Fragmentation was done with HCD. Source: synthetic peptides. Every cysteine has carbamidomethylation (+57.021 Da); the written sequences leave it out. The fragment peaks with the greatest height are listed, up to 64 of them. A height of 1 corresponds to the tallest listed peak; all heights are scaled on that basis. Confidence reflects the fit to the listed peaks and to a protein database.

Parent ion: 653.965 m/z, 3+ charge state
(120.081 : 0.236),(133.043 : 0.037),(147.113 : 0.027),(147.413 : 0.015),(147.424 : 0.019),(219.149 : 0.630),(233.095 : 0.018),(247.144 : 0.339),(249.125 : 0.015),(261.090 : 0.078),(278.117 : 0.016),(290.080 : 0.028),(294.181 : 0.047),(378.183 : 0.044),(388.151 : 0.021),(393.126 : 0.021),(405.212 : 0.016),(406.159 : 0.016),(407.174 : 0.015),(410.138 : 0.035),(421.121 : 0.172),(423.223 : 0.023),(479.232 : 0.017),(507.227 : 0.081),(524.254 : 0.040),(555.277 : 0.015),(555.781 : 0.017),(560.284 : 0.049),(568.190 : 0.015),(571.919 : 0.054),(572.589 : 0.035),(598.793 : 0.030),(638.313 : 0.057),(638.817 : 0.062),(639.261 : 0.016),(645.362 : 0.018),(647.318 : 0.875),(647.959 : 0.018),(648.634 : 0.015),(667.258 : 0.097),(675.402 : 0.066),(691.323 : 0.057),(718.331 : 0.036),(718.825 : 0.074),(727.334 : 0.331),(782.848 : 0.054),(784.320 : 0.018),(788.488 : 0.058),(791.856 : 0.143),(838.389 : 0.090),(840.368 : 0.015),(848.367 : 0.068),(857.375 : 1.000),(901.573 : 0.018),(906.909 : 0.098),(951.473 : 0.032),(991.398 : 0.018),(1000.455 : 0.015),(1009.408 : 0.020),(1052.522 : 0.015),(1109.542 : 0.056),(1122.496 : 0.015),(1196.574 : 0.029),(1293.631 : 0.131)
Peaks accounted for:
857.375  y_14 2+
647.318  y_11 2+
219.149  a_2
247.144  b_2
727.334  y_12 2+
120.081  imm. F
421.121  int. MEC
791.856  y_13 2+
1293.631  y_11
906.909  y_15 2+
667.258  b_5
838.389  y_6
507.227  b_4
261.090  int. ME
718.825  y_12-NH3 2+
848.367  y_14-H2O 2+
638.817  y_11-H2O 2+ isotope
691.323  y_5
638.313  y_11-H2O 2+
1109.542  y_9
571.919  y_14 3+
782.848  y_13-H2O 2+
560.284  y_4
294.181  y_2
378.183  b_3
133.043  imm. C(cam)
718.331  y_12-H2O 2+
951.473  y_7
598.793  y_10 2+
1196.574  y_10
290.080  int. EC
147.113  y_1
423.223  y_3
1009.408  b_9
647.959  precursor-H2O 3+
233.095  int. ME-CO
991.398  b_9-H2O
555.781  y_9 2+ isotope
479.232  a_4
639.261  a_5
405.212  y_3-H2O
555.277  y_9 2+
1052.522  y_8
1122.496  b_10
What it could be:
1) FVMECPSGTLFMHEFK (0.99)
Modifications: only the fixed ones
Theoretical neutral mass: 1958.8729 Da
Measured neutral mass: 1958.873 Da